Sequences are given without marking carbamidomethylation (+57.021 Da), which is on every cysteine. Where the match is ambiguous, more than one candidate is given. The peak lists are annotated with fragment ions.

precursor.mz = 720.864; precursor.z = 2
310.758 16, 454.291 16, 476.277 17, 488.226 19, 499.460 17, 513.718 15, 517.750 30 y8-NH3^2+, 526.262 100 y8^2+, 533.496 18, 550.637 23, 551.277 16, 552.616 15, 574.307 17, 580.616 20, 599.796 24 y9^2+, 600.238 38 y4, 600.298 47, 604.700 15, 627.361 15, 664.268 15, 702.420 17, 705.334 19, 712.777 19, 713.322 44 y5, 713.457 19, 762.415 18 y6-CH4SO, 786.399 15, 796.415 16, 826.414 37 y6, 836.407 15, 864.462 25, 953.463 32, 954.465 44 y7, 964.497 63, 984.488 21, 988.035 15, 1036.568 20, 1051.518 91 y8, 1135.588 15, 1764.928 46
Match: LEFPQIIYM[Oxidation]DR (very strong)
Elemental formula: C66H101N15O19S; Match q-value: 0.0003; Residues the ladder does not order: L1-E2, Y8-R11

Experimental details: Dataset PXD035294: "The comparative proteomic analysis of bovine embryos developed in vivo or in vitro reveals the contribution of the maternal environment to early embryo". Organism(s): Bos taurus. The study compares the proteome of bovine embryos developed in vivo (recovered from superovulated, inseminated donors) with embryos produced in vitro, to assess the maternal contribution to early development. Pools of 4 grade-1 embryos at five stages (4-6 cell, 8-12 cell, morula, compact morula, blastocyst) were analysed by label-free quantitative nanoLC-MS/MS, with 3-4 pools per origin and stage. Sample details: material: pool of 4 embryos; time: 8-12 cell stage. Digested with trypsin. Note that the instrument was timsTOF.